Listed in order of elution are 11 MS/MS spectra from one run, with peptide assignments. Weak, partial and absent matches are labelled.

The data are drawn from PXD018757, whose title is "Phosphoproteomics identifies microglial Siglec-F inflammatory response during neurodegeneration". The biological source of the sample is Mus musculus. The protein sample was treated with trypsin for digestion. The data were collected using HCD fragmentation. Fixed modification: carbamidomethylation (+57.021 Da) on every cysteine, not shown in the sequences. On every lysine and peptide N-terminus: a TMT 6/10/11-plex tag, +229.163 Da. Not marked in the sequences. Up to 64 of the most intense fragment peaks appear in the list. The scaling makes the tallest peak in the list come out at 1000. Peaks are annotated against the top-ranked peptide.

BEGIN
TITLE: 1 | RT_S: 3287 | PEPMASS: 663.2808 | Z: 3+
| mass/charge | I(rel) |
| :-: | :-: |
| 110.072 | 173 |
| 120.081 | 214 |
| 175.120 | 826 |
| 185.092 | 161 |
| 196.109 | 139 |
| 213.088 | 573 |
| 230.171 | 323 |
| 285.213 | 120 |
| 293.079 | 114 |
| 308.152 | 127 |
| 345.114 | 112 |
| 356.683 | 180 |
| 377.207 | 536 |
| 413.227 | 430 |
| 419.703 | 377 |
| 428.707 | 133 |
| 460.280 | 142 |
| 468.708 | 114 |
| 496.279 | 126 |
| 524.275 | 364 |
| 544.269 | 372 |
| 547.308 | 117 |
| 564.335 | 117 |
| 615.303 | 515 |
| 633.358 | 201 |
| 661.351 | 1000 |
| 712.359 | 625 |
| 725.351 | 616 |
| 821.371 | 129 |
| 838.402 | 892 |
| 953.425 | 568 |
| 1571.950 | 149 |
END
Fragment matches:
175.120	y(1)
413.227	y(3)
544.269	y(4)
615.303	y(5)
712.359	y(6)
356.683	y(6)^2+
377.207	b(1)
524.275	b(2)
725.351	b(4)
838.402	y(8)-98
419.703	y(8)-98^2+
460.280	b(2)-64
547.308	b(3)-64
661.351	b(4)-64
496.279	a(2)
185.092	internal PD-28
213.088	internal PD
110.072	immonium H
120.081	immonium F
230.171	whole tag
Candidates:
1) M(ox)FSNPDNGS(ph)PAMTHR via the M+1 peak [0.90]

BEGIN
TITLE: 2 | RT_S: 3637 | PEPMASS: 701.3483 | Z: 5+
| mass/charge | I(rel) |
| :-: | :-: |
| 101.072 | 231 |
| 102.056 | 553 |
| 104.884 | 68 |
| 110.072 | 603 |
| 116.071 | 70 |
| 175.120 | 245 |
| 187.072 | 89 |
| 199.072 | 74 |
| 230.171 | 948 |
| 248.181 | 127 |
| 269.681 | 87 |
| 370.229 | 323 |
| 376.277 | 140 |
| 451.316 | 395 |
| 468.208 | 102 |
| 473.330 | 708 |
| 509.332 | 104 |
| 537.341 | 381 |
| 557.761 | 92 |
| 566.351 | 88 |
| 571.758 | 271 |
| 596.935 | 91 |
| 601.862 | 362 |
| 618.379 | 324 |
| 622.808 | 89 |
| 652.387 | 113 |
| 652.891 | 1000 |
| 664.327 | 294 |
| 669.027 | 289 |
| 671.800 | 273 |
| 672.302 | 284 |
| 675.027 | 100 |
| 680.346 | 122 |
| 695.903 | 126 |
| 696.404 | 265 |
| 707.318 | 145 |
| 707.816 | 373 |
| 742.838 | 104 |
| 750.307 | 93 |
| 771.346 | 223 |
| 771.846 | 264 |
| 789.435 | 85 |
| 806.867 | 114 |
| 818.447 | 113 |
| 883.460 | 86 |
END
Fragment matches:
376.277	y(1)
473.330	y(2)
451.316	y(4)^2+
537.341	y(6)^2+
601.862	y(7)^2+
652.387	y(8)^2+
695.903	y(9)^2+
468.208	b(2)
664.327	b(4)
571.758	b(8)^2+
671.800	b(10)^2+
707.318	b(11)^2+
742.838	b(12)^2+
771.346	b(13)^2+
806.867	b(14)^2+
370.229	b(2)-98
566.351	b(4)-98
622.808	b(10)-98^2+
187.072	internal GE
101.072	immonium Q
102.056	immonium E
110.072	immonium H
230.171	whole tag
672.302	b(10)^2+ isotope
771.846	b(13)^2+ isotope
Candidates:
1) AS(ph)PVPEDHAEAAGAEQGGESTEGN(deam)AKPK [0.90]

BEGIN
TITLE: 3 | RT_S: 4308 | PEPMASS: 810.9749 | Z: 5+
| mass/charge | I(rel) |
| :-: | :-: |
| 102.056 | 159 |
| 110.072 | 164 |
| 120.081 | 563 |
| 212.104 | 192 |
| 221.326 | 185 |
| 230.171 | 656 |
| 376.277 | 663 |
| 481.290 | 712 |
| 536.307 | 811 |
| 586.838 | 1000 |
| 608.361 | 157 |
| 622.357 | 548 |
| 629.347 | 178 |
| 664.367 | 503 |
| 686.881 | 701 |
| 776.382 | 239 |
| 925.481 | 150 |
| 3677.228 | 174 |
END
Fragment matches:
376.277	y(1)
536.307	y(2)
664.367	y(3)
925.481	y(5)
481.290	b(5)^2+
586.838	b(7)^2+
622.357	b(8)^2+
686.881	b(9)^2+
212.104	internal PN
102.056	immonium E
110.072	immonium H
120.081	immonium F
230.171	whole tag
Candidates:
1) KAESSPNAEPSDEGNSREHS(ph)AGSCTNFQCK via the M+2 peak [0.20]
2) KAESSPNAEPSDEGNS(ph)REHSAGSCTNFQCK via the M+2 peak [0.20]
3) KAESSPNAEPSDEGNSREHSAGS(ph)CTNFQCK via the M+2 peak [0.15]
4) KAESSPNAEPSDEGNSREHSAGSCT(ph)NFQCK via the M+2 peak [0.15]
5) something unlisted [0.30]
Same sequence; the site is what is uncertain.

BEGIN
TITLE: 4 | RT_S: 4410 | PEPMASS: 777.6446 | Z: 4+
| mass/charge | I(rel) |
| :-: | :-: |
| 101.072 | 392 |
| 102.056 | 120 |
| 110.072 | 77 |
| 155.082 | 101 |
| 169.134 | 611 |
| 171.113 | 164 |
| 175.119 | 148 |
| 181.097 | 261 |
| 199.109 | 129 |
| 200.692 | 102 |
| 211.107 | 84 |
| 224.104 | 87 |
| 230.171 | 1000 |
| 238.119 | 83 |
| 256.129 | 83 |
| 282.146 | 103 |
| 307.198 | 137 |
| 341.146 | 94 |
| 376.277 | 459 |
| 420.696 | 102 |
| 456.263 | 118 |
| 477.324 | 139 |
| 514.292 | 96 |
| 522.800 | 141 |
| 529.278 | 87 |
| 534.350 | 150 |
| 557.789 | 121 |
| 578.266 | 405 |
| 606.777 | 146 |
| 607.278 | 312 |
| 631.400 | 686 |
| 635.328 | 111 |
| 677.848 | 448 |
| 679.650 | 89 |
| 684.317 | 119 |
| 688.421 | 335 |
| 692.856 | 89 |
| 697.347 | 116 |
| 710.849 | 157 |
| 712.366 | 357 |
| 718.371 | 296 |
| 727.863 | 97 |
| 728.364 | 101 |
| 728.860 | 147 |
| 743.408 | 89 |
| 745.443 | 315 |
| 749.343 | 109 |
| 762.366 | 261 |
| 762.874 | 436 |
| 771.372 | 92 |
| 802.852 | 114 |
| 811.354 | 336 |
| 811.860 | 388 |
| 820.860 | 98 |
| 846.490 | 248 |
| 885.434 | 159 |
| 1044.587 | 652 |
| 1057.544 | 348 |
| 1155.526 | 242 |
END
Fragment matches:
376.277	y(1)
477.324	y(2)
534.350	y(3)
631.400	y(4)
688.421	y(5)
745.443	y(6)
846.490	y(7)
1044.587	y(9)
522.800	y(9)^2+
420.696	b(5)^2+
1155.526	b(8)
578.266	b(8)^2+
606.777	b(9)^2+
307.198	y(4)-18^2+
607.278	b(3)-17
1057.544	b(8)-98
529.278	b(8)-98^2+
557.789	b(9)-98^2+
727.863	b(13)-98^2+
771.372	b(14)-98^2+
811.354	b(14)-18^2+
155.082	internal GP
171.113	internal PT-28
181.097	internal PT-18
199.109	internal PT
238.119	internal PGT-18
256.129	internal PGT
341.146	internal GPGE
101.072	immonium Q
102.056	immonium E
230.171	whole tag
728.364	b(13)-98^2+ isotope
728.860	b(13)-98^2+ 2nd isotope
811.860	b(14)-18^2+ isotope
Candidates:
1) ARS(ph)TDSLDGPGEGSVQPVPTTGGPGTK via the M+1 peak [0.35]
2) ARST(ph)DSLDGPGEGSVQPVPTTGGPGTK via the M+1 peak [0.25]
3) ARSTDS(ph)LDGPGEGSVQPVPTTGGPGTK via the M+1 peak [0.20]
4) ARS(ph)TDSLDGPGEGSVQ(deam)PVPTTGGPGTK [0.20]

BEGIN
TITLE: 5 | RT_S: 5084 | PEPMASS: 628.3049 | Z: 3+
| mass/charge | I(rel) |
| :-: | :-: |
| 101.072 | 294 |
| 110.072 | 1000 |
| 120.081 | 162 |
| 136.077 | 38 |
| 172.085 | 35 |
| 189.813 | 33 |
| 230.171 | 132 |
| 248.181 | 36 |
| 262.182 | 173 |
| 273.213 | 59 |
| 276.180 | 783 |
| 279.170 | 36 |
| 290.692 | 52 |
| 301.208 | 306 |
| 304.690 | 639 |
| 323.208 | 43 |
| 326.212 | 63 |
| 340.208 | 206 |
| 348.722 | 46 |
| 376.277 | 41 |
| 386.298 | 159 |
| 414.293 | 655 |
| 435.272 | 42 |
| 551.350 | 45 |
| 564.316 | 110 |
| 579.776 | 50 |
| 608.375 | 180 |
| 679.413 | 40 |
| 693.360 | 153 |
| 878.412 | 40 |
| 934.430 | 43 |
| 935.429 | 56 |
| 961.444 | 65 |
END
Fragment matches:
279.170	y(2)
435.272	y(3)
564.316	y(4)
693.360	y(5)
301.208	b(1)
414.293	b(2)
551.350	b(3)
276.180	b(3)^2+
608.375	b(4)
304.690	b(4)^2+
679.413	b(5)
340.208	b(5)^2+
273.213	a(1)
386.298	a(2)
101.072	immonium Q
110.072	immonium H
120.081	immonium F
230.171	whole tag
Candidates:
1) ALHGAQTS(ph)DEERFL [0.60]
2) ALHGAQT(ph)SDEERFL [0.35]
Same sequence; the site is what is uncertain.

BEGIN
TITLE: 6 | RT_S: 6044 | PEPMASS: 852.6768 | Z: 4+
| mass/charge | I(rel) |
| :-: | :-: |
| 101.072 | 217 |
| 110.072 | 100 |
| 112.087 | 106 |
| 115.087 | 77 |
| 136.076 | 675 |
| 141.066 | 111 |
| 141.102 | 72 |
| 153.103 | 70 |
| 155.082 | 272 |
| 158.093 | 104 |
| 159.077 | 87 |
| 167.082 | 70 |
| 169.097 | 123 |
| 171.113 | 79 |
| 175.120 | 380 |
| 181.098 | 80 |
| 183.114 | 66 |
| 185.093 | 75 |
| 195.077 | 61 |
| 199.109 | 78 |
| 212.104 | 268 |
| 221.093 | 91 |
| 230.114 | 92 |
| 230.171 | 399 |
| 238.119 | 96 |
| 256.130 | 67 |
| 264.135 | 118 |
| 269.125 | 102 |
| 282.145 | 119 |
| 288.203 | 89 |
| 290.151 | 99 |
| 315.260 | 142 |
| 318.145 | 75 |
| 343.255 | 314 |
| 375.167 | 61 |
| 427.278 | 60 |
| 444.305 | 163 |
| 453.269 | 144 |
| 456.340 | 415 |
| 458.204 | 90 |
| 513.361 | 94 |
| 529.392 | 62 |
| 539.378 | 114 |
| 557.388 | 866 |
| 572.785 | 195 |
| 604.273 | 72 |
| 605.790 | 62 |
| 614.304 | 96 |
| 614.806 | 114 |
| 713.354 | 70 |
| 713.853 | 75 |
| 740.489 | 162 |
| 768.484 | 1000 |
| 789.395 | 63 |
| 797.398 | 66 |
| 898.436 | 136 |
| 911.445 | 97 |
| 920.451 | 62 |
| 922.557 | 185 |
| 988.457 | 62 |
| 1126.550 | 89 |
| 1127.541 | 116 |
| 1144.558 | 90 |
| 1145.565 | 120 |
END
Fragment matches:
175.120	y(1)
444.305	y(3)
1144.558	y(9)
572.785	y(9)^2+
343.255	b(1)
456.340	b(2)
557.388	b(3)
768.484	b(5)
922.557	b(7)
158.093	y(1)-17
427.278	y(3)-17
1126.550	y(9)-18
1127.541	y(9)-17
614.304	y(10)-98^2+
713.354	y(12)-98^2+
797.398	y(14)-98^2+
539.378	b(3)-18
315.260	a(1)
529.392	a(3)
740.489	a(5)
141.066	internal GT-18
141.102	internal PA-28
155.082	internal PG
159.077	internal GT
167.082	internal SP-18
169.097	internal PA
171.113	internal TP-28
181.098	internal TP-18
185.093	internal SP
199.109	internal TP
212.104	internal PN
221.093	internal GY
230.114	internal TQ
238.119	internal SPA-18
256.130	internal SPA
269.125	internal NPG
318.145	internal PGY
375.167	internal PGYG
604.273	internal PGYGTQ
101.072	immonium Q
112.087	immonium R-17
136.076	immonium Y
230.171	whole tag
614.806	y(10)-98^2+ isotope
713.853	y(12)-98^2+ isotope
1145.565	y(9) isotope
Candidates:
1) LLTPNPGYGTQVGTSPAPTT(ph)PTEEEDLRR via the M+1 peak [0.85]
2) something unlisted [0.15]

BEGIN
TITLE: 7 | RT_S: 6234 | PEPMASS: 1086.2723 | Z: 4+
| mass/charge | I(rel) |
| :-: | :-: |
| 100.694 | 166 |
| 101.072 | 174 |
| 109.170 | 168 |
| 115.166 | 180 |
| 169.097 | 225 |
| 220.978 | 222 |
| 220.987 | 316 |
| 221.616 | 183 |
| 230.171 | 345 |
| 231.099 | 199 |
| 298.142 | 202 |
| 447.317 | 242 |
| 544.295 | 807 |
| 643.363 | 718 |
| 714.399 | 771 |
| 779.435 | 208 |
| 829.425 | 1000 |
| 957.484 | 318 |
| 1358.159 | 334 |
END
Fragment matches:
447.317	y(2)
544.295	b(3)
643.363	b(4)
714.399	b(5)
829.425	b(6)
957.484	b(7)
779.435	y(10)-98^2+
169.097	internal PA
231.099	internal TE
298.142	internal PAE
101.072	immonium Q
230.171	whole tag
Candidates:
1) QADVADQQTTELPAENGETENQSPAS(ph)EEEKEAK via the M+1 peak [0.25]
2) QADVADQQTTELPAENGETENQS(ph)PASEEEKEAK via the M+1 peak [0.20]
3) QADVADQQT(ph)TELPAENGETENQSPASEEEKEAK via the M+1 peak [0.05]
4) something unlisted [0.50]
Same sequence; the site is what is uncertain.

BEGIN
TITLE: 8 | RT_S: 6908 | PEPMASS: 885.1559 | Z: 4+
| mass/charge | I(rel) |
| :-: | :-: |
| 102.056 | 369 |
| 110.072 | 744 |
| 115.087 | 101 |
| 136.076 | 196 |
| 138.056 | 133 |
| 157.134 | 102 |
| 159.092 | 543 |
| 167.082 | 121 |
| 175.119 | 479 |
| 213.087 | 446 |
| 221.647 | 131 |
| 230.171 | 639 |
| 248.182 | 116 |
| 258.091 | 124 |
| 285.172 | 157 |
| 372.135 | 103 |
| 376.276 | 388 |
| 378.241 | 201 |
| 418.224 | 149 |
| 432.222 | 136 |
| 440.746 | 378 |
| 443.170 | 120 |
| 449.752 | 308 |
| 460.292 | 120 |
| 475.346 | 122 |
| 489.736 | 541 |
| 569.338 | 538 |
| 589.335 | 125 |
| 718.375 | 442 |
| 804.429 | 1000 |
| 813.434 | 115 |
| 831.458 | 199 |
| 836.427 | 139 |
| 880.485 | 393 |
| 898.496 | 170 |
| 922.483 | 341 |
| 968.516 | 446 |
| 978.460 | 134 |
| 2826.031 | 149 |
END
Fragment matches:
175.119	y(1)
460.292	y(4)
589.335	y(5)
718.375	y(6)
831.458	y(7)
968.516	y(8)
432.222	b(5)^2+
978.460	b(6)
489.736	b(6)^2+
569.338	b(3)-98
285.172	b(3)-98^2+
880.485	b(6)-98
440.746	b(6)-98^2+
213.087	internal DP
258.091	internal PC
372.135	internal PCN
443.170	internal PCNA
102.056	immonium E
110.072	immonium H
159.092	immonium W
230.171	whole tag
Candidates:
1) RNS(ph)PVDPCNALEWSSGETSGDHIEEATIR via the M+1 peak [0.75]
2) RNS(ph)PVDPCN(deam)ALEWSSGETSGDHIEEATIR [0.15]
Either deamidation, or the instrument picked a heavier isotope.

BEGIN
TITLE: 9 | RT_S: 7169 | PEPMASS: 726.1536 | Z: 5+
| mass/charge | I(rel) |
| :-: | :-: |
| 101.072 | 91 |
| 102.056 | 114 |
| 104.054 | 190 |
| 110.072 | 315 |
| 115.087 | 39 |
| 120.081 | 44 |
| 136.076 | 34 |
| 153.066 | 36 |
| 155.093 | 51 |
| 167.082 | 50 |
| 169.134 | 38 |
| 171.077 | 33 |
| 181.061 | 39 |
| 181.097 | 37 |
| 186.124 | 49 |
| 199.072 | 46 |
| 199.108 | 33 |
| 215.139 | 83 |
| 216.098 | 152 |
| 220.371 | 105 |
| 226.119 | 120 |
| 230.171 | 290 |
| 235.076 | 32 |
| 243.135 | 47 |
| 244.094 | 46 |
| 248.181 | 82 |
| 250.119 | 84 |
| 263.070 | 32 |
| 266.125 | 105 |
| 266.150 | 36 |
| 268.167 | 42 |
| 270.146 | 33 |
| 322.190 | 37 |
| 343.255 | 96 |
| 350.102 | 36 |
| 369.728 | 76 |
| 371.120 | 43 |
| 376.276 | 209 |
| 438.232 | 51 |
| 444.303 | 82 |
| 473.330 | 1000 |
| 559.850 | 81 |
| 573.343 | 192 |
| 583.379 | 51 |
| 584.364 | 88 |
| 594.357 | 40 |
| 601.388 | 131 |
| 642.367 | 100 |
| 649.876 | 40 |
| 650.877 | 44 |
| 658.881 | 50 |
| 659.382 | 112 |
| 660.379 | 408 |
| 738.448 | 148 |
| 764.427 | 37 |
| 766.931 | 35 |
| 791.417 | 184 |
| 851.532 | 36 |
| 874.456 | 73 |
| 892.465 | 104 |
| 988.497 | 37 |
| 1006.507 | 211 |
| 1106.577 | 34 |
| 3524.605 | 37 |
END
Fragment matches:
376.276	y(1)
473.330	y(2)
601.388	y(3)
738.448	y(4)
369.728	y(4)^2+
851.532	y(5)
559.850	y(8)^2+
343.255	b(1)
444.303	b(2)
573.343	b(3)
660.379	b(4)
791.417	b(5)
892.465	b(6)
1006.507	b(7)
583.379	y(3)-18
584.364	y(3)-17
594.357	y(9)-98^2+
658.881	y(10)-98^2+
642.367	b(4)-18
874.456	b(6)-18
988.497	b(7)-18
215.139	internal LE-28
216.098	internal TN
226.119	internal QP
235.076	internal SM(ox)
243.135	internal LE
244.094	internal DQ
263.070	internal M(ox)D
266.125	internal HQ
268.167	internal PVA
322.190	internal AIH
350.102	internal DSM(ox)
101.072	immonium Q
102.056	immonium E
104.054	immonium M
110.072	immonium H
230.171	whole tag
659.382	y(10)-98^2+ isotope
Candidates:
1) LTESMTNVLEGDSM(ox)DQDVES(ph)PVAIHQPK via the M+2 peak [0.99]

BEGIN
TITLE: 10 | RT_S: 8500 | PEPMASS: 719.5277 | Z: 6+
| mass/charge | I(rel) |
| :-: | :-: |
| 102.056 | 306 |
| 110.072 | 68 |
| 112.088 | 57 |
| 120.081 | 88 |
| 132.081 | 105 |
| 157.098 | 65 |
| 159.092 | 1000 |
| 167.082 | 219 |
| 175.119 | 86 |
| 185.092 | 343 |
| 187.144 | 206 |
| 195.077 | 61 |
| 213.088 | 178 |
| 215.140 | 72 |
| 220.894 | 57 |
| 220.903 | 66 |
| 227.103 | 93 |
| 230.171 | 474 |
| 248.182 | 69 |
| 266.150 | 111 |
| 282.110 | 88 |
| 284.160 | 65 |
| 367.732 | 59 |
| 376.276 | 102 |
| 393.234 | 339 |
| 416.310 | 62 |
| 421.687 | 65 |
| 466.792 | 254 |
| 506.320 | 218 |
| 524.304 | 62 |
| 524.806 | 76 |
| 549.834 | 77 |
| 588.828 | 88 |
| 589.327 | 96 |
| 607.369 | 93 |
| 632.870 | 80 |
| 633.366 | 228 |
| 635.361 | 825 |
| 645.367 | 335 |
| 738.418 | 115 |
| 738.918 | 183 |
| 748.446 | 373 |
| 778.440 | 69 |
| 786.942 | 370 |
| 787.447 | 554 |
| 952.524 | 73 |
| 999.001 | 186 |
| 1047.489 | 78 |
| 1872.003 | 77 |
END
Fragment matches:
175.119	y(1)
466.792	y(6)^2+
524.304	y(7)^2+
588.828	y(8)^2+
645.367	y(9)^2+
738.418	y(11)^2+
786.942	y(12)^2+
393.234	b(1)
506.320	b(2)
635.361	b(3)
748.446	b(4)
549.834	b(7)^2+
1047.489	b(16)^2+
632.870	b(9)-98^2+
607.369	a(3)
157.098	internal PS-28
167.082	internal PS-18
185.092	internal PS
187.144	internal TL-28
213.088	internal DP
215.140	internal TL
227.103	internal PE
266.150	internal PSV-18
284.160	internal PSV
102.056	immonium E
112.088	immonium R-17
159.092	immonium W
230.171	whole tag
524.806	y(7)^2+ isotope
589.327	y(8)^2+ isotope
633.366	b(9)-98^2+ isotope
738.918	y(11)^2+ isotope
787.447	y(12)^2+ isotope
Candidates:
1) YLELPPRPS(ph)PESSESDWETLDPSVLEDASLKER via the M+2 peak [0.80]
2) something unlisted [0.20]

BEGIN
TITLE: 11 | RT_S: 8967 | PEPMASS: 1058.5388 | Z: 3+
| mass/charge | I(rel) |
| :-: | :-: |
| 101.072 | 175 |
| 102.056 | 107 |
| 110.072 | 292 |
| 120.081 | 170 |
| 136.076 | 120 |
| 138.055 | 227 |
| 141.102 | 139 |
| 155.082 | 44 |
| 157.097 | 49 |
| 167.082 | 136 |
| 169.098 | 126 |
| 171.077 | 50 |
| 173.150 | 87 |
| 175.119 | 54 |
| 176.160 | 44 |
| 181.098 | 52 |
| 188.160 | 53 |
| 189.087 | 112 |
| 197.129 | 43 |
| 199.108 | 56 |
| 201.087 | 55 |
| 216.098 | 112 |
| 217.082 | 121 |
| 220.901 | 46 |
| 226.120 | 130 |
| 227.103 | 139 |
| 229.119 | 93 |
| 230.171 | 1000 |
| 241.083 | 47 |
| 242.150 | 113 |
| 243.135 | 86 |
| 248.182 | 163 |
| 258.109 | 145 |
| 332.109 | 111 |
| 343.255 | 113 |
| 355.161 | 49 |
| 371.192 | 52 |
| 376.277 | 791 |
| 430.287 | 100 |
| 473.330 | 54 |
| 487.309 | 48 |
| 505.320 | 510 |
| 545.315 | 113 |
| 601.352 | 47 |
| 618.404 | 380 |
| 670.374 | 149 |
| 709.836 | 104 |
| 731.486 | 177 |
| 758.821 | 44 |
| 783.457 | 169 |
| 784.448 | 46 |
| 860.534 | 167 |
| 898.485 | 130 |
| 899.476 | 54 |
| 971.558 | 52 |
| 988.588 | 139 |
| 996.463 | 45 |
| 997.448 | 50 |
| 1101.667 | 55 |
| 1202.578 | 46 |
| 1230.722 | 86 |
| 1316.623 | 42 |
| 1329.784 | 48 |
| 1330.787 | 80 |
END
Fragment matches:
376.277	y(1)
505.320	y(2)
618.404	y(3)
731.486	y(4)
860.534	y(5)
988.588	y(6)
1101.667	y(7)
1230.722	y(8)
1329.784	y(9)
343.255	b(1)
430.287	b(2)
601.352	b(4)
996.463	b(7)
487.309	y(2)-18
971.558	y(6)-17
670.374	b(5)-98
783.457	b(6)-98
898.485	b(7)-98
1316.623	b(11)-98
332.109	internal TDD
371.192	internal ELQ
101.072	immonium Q
102.056	immonium E
230.171	whole tag
1330.787	y(9) isotope
Candidates:
1) LSNGS(ph)IDSTDDTSQIVELQELLEK via the M+1 peak [0.95]